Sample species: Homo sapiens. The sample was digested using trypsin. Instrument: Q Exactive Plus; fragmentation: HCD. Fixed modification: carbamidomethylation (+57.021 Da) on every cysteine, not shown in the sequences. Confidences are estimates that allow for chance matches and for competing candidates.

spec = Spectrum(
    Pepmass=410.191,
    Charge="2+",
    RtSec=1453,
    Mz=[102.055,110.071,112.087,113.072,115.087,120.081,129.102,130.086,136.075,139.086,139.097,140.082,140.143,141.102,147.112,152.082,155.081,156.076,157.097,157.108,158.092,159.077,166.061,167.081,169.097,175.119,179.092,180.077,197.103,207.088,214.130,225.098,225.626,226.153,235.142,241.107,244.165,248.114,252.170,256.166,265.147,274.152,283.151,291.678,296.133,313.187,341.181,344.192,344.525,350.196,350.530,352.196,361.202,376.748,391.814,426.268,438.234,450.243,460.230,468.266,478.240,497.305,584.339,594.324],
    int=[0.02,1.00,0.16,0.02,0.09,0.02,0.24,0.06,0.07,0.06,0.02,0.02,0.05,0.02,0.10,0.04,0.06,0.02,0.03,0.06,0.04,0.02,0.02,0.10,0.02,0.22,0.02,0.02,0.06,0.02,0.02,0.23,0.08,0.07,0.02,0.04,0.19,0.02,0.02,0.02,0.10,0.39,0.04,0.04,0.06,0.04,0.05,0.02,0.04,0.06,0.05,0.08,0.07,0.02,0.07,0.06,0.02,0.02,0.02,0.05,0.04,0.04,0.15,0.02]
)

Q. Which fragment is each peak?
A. y1+ +K at 147.112, y2+ +P at 244.165, b2+ +HS at 225.098, b3+ +A at 296.133, y1-H2O+ at 129.102, y1-NH3+ at 130.086, y3-H3PO4+ at 313.187, y4-H3PO4+ at 426.268, y5-H3PO4+ at 497.305, y6-H3PO4+ at 584.339, b2-H2O+ at 207.088, b5-H3PO4+ at 478.240, a2+ at 197.103, parent-H3PO4++ at 361.202, int. SA at 159.077, H immonium at 110.071

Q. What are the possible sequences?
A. HSAIS[+79.9663]PK
Confidence in the match: 99%
Alternative assignments: none found

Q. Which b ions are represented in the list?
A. b2 and b3.

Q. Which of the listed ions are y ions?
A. y1 and y2.

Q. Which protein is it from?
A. Zinc finger CCCH domain-containing protein 8 (ZC3H8, Q8N5P1), residues 55 to 61.

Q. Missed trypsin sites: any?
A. Zero missed sites.